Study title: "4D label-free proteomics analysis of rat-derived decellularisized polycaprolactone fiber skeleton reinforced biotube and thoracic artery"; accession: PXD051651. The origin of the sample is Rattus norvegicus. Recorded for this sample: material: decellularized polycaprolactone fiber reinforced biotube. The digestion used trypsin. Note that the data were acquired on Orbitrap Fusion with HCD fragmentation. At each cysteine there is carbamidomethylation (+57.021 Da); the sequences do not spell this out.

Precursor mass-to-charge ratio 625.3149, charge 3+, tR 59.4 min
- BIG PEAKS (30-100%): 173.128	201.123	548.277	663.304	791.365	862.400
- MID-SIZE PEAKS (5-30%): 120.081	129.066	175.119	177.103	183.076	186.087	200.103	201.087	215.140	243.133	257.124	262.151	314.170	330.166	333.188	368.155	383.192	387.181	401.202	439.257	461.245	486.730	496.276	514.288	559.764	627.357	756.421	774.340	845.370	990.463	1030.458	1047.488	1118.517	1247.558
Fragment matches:
175.119: y1
262.151: y2
333.188: y3
461.245: y4
548.277: y5
663.304: y6
791.365: y7
862.400: y8
990.463: y9
1047.488: y10
1118.517: y11
559.764: y11^2
1247.558: y12
201.123: b2
330.166: b3
401.202: b4
514.288: b5
756.421: b7
774.340: y7-NH3
387.181: y7-H2O^2
845.370: y8-NH3
486.730: y9-H2O^2
1030.458: y10-NH3
383.192: b4-H2O
496.276: b5-H2O
173.128: a2
129.066: internal-AG
183.076: internal-EA-H2O
186.087: internal-GQ
200.103: internal-QA
201.087: internal-EA
215.140: internal-IE-CO
243.133: internal-IE
257.124: internal-AGQ
314.170: internal-IEA
Proposed sequence: SIEALLEAGQAQDSQASR [very high]
Theoretical neutral mass: 1872.9177 Da
Mass error: +2.7 ppm
Backbone bonds with an ion: 16 of 17
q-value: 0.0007
From protein: Ribosome-binding protein 1 (Rrbp1, F1M853)
Position in protein: 1009-1026
Precursor neutral mass: 1872.923 Da